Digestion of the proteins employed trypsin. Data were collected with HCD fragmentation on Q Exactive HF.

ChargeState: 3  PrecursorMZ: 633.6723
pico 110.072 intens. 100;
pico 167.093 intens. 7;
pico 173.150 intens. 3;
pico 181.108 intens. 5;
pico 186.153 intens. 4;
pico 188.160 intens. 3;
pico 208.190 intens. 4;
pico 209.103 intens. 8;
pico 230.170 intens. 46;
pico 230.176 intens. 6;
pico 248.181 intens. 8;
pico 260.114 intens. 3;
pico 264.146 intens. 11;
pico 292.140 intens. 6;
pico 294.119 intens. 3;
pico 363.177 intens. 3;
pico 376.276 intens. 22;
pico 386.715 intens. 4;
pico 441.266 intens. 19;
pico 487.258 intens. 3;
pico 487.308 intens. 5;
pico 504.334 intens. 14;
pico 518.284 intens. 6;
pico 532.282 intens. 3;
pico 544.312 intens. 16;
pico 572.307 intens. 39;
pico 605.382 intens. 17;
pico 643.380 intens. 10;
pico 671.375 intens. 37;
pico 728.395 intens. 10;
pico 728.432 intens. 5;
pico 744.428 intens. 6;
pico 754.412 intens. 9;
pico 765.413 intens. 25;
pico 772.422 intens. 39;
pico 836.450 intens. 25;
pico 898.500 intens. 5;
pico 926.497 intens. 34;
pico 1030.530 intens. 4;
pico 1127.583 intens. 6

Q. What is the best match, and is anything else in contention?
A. (tmt)-PNMVTPGHAC(cam)TQK(tmt), probability 99%

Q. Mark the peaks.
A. {"y1+": 376.276, "y2+": 504.334, "y3+": 605.382, "y4+": 765.413, "y5+": 836.450, "y6++": 487.258, "y7+": 1030.530, "y8+": 1127.583, "b2+": 441.266, "b3+": 572.307, "b4+": 671.375, "b5+": 772.422, "b7+": 926.497, "b8++": 532.282, "y2-NH3+": 487.308, "b5-H2O+": 754.412, "a3+": 544.312, "a4+": 643.380, "a5+": 744.428, "a7+": 898.500, "int HA-CO": 181.108, "int HA": 209.103, "int PGH": 292.140, "int PGHA": 363.177, "imm. H": 110.072, "tag ion": 230.170}